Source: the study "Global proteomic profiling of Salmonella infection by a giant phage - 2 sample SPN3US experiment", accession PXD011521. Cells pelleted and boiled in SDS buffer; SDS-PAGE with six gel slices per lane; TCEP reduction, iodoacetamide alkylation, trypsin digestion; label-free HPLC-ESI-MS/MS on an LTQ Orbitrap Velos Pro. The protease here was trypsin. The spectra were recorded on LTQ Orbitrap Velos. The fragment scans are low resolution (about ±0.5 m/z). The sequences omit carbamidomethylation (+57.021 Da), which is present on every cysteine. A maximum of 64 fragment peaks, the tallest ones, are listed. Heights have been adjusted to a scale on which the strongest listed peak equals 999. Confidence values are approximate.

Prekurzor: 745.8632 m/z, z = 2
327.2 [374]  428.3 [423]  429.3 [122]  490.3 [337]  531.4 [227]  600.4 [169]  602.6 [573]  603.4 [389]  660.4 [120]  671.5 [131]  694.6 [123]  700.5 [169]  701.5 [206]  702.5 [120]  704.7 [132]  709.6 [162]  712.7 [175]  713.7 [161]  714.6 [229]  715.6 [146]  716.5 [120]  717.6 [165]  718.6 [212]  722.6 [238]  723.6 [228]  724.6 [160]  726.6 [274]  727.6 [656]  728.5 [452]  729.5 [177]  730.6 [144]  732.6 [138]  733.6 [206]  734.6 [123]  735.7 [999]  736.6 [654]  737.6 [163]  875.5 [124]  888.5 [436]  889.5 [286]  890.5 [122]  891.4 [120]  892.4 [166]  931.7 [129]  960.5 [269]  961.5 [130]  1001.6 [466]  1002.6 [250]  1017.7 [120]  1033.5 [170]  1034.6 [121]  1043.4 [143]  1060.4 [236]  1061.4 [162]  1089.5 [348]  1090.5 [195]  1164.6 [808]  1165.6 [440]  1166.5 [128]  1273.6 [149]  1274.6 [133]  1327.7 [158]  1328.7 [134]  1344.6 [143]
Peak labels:
b2	327.2
b3	490.3
y5	531.4
b5	660.4
y9	888.5
y9 isotope	889.5
b8	960.5
b8 isotope	961.5
y10	1001.6
y10 isotope	1002.6
b9	1089.5
b9 isotope	1090.5
y11	1164.6
y11 isotope	1165.6
b11	1273.6
b11 isotope	1274.6
y12	1327.7
y12 isotope	1328.7
b12	1344.6
Proposed peptide: [Delta:H(2)C(2)]-HYYLGNADEIAAK (moderate, 80%)
Observed mass: 1489.712 Da